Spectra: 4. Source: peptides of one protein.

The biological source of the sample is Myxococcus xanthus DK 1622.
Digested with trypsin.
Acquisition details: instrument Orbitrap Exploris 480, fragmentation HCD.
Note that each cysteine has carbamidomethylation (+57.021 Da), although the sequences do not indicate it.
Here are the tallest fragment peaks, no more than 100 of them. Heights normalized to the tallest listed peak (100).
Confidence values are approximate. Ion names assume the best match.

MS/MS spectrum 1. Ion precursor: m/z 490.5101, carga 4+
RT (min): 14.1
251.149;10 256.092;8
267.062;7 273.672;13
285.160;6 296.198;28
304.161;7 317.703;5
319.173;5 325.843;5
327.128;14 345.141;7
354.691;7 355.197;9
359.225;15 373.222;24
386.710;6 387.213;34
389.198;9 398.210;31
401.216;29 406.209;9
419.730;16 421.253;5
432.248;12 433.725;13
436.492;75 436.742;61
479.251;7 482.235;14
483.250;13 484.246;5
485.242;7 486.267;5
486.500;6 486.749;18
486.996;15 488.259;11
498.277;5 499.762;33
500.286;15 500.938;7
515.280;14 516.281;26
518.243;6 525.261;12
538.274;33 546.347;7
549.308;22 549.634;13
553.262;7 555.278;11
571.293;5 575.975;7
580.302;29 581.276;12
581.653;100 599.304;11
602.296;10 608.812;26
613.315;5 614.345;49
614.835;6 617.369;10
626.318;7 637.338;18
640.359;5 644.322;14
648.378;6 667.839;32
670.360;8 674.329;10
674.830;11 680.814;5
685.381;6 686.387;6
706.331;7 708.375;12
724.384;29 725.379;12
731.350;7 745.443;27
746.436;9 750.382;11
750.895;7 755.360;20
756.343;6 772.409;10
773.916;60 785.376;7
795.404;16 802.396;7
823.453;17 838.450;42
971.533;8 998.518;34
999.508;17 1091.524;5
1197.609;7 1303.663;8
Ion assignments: 515.280 y5; 644.322 y6; 772.409 y7; 386.710 y7^2+; 998.518 y9; 499.762 y9^2+; 1197.609 y11; 599.304 y11^2+; 667.839 y12^2+; 724.384 y13^2+; 483.250 y13^3+; 773.916 y14^2+; 516.281 y14^3+; 823.453 y15^2+; 549.308 y15^3+; 581.653 y16^3+; 436.492 y16^4+; 355.197 y3-H2O; 626.318 y6-H2O; 555.278 y10-NH3^2+; 296.198 int(PVV); 436.742 y16^4+ iso1
Sequence: SEPVVLHAQPEKEAAEPK, 0.99

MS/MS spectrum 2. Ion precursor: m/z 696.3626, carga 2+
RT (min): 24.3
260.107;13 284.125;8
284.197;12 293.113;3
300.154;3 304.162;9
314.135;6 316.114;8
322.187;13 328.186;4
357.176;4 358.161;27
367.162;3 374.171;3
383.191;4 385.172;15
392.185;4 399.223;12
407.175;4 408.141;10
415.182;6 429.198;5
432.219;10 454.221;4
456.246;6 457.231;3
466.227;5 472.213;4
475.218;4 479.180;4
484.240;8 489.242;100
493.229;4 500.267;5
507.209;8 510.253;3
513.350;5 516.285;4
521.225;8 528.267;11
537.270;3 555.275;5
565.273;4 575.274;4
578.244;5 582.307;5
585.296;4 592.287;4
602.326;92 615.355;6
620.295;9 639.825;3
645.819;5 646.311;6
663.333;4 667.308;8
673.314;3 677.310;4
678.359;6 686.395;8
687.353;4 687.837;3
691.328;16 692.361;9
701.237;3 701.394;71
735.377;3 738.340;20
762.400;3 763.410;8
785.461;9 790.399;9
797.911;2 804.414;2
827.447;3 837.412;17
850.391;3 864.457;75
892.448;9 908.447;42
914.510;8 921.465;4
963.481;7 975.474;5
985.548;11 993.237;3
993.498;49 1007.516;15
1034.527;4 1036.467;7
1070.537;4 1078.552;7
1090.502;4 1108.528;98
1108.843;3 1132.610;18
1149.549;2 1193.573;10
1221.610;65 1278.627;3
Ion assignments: 304.162 y2; 432.219 y3; 489.242 y4; 602.326 y5; 701.394 y6; 864.457 y7; 993.498 y8; 1108.528 y9; 1221.610 y10; 284.197 b3; 399.223 b4; 528.267 b5; 691.328 b6; 790.399 b7; 472.213 y4-NH3; 585.296 y5-NH3; 510.253 b5-H2O; 673.314 b6-H2O; 663.333 a6; 762.400 a7; 687.353 parent-H2O^2+; 293.113 int(EY); 328.186 int(VLD); 358.161 int(LDE); 374.171 int(EYV-H2O); 392.185 int(EYV); 408.141 int(DEY); 457.231 int(VLDE); 507.209 int(DEYV); 521.225 int(LDEY)
Sequence: AVLDEYVIGQER, 0.99

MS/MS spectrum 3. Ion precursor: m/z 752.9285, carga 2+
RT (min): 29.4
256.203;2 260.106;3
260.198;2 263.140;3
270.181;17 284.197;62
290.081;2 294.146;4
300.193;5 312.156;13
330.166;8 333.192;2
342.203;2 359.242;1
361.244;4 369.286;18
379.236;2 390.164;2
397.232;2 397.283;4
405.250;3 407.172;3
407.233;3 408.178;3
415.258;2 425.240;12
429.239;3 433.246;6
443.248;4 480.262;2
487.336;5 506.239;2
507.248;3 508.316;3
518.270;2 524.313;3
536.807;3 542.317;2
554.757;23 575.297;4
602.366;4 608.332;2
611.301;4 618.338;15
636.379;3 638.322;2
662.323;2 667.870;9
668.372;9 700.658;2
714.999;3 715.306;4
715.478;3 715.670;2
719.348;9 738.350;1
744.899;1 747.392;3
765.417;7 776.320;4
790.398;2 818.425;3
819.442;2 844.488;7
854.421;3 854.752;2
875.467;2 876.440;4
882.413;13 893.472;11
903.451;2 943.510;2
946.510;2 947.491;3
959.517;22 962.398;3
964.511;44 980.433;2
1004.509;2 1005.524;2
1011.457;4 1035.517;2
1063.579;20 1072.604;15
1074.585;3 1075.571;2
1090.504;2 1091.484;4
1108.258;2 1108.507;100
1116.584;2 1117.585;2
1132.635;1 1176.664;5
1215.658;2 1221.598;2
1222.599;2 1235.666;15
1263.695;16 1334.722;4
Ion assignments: 359.242 y3; 487.336 y4; 602.366 y5; 844.488 y7; 959.517 y8; 480.262 y8^2+; 1072.604 y9; 536.807 y9^2+; 1235.666 y10; 618.338 y10^2+; 1334.722 y11; 667.870 y11^2+; 270.181 b3; 433.246 b4; 790.398 b7; 405.250 a4; 668.372 y11^2+ iso1
Sequence: GIVYIDEIDKIAR, 0.90

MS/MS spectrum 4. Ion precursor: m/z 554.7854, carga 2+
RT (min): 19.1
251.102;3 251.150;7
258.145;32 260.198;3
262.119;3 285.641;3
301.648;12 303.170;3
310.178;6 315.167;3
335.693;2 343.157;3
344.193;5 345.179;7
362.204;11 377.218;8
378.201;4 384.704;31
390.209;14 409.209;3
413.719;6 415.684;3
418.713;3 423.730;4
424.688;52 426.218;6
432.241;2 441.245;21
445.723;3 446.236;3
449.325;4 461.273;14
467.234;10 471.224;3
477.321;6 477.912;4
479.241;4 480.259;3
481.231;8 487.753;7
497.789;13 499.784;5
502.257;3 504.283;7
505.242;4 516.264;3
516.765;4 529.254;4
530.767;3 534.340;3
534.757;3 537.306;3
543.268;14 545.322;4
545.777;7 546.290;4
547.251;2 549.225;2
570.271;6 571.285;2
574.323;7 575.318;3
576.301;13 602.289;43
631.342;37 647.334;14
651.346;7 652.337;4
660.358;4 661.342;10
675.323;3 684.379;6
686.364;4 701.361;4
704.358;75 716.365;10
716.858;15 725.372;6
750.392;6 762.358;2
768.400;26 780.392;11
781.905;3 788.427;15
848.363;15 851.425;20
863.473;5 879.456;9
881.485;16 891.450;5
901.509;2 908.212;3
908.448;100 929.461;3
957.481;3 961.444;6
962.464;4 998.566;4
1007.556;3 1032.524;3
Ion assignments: 362.204 y3; 461.273 y4; 576.301 y5; 647.334 y6; 704.358 y7; 851.425 y8; 426.218 y8^2+; 908.448 y9; 258.145 b3; 962.464 b10; 344.193 y3-H2O; 345.179 y3-NH3; 315.167 y6-H2O^2+; 445.723 y9-H2O^2+; 545.777 parent-H2O^2+; 262.119 int(GFG)
Sequence: SLGFGADVQSK, 0.99
Another precursor seems to contribute: LNHHPVQMQMPIGAEDRLK (4+, m/z 554.29): 260.198 y2; 502.257 b4; 788.427 y7; 901.509 y8; 998.566 y9

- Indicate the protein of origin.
  ATP-dependent Clp protease ATP-binding subunit ClpX (clpX, Q9X5N1).

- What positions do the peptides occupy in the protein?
  AVLDEYVIGQER (73-84), GIVYIDEIDKIAR (180-192), SLGFGADVQSK (267-277), SEPVVLHAQPEKEAAEPK (406-423).

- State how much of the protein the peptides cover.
  They cover 13% of the protein, 54 of its 427 residues.